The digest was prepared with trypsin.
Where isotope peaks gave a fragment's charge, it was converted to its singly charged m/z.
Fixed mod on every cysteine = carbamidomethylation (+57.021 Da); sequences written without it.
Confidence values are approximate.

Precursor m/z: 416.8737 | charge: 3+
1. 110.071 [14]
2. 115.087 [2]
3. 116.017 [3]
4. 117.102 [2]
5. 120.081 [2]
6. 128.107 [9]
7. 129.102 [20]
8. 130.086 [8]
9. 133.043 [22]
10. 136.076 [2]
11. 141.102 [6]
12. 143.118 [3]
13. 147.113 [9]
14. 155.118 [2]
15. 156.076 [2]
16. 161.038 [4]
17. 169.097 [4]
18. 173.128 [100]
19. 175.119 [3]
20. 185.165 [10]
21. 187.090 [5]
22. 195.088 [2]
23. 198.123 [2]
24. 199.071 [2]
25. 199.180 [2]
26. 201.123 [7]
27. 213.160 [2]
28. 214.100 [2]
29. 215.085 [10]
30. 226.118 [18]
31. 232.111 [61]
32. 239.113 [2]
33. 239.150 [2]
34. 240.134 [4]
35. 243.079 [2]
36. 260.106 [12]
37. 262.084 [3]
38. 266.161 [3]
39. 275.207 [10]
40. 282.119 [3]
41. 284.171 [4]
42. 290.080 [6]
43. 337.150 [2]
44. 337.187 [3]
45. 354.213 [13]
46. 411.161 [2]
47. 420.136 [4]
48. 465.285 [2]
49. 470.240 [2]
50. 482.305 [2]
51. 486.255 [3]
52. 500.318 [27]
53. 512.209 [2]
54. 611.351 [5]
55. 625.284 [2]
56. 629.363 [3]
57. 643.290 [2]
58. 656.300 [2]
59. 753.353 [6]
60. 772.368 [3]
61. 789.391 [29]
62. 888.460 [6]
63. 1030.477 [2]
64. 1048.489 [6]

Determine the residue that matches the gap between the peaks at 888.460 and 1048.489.
With a residue mass of 160.031, cysteine (C) with carbamidomethylation matches the gap of 160.029.

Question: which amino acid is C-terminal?
K, lysine.

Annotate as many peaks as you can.
129.102 [y1-H2O], 130.086 [y1-NH3], 133.043 [immonium C(cam)], 147.113 [y1], 173.128 [a2], 198.123 [internal PQ-CO], 201.123 [b2], 226.118 [internal PQ], 232.111 [internal CV-CO], 260.106 [internal CV], 262.084 [internal CE-CO], 275.207 [y2], 290.080 [internal CE], 354.213 [internal PQK], 420.136 [internal CVC], 482.305 [y4-H2O], 500.318 [y4], 611.351 [y5-H2O], 629.363 [y5], 772.368 [y6-NH3], 789.391 [y6], 888.460 [y7], 1030.477 [y8-H2O], 1048.489 [y8]

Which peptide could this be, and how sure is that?
SICVCEPQKK, 99%

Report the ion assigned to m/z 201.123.
m/z 201.123 is b2: the first 2 residues (SI), charge 1+.